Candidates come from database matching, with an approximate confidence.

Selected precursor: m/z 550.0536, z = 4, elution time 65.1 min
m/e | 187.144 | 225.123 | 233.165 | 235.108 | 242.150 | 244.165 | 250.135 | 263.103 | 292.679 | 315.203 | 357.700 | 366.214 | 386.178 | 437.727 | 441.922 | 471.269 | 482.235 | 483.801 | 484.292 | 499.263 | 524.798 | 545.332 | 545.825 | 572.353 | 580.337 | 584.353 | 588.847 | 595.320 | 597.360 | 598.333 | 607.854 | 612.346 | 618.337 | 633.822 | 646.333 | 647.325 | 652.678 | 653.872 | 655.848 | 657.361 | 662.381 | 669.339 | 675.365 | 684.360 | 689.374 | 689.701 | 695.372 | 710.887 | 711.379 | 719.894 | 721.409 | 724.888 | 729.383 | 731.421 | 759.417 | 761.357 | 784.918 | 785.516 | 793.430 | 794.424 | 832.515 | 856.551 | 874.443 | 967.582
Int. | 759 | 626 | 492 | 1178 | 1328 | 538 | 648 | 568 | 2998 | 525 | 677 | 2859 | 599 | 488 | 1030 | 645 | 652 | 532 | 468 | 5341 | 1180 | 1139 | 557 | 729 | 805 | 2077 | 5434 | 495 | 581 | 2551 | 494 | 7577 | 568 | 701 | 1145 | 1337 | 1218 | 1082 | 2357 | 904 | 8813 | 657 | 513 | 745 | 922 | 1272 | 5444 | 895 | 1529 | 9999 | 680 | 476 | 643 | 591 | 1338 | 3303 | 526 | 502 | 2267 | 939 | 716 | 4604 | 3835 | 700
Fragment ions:
315.203 → y3 +PAK
572.353 → y5 +TR
545.332 → y9^2+
588.847 → y10^2+ +S
662.381 → y11^2+ +F
441.922 → y11^3+
719.894 → y12^2+ +D
793.430 → y13^2+ +F
657.361 → y16^3+ +RDL
695.372 → y17^3+ +N
499.263 → b4
250.135 → b4^2+
612.346 → b5 +L
759.417 → b6 +F
874.443 → b7 +D
437.727 → b7^2+
684.360 → b17^3+
580.337 → y10-NH3^2+
653.872 → y11-NH3^2+
710.887 → y12-H2O^2+
711.379 → y12-NH3^2+
784.918 → y13-NH3^2+
482.235 → b4-NH3
595.320 → b5-NH3
471.269 → a4
584.353 → a5
731.421 → a6
235.108 → int(FS)
263.103 → int(FD)
386.178 → int(NRD)
What it could be:
1. INRDLFDFSTRFITRPAK 99%
Modified residues: none; Monoisotopic mass: 2196.1804 Da; Protein: WD repeat-containing protein 18 (WDR18, Q9BV38); Species: Homo sapiens; Neutral mass: 2196.185 Da; Order not shown by the fragments: R3-D4, T10-I13, T14-R15, P16-A17

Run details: The origin of the sample is Homo sapiens. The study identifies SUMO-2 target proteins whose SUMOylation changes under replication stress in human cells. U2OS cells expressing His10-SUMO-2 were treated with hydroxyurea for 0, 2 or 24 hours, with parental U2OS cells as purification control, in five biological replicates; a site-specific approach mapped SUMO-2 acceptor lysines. Digestion enzyme: trypsin. Fragmented by HCD.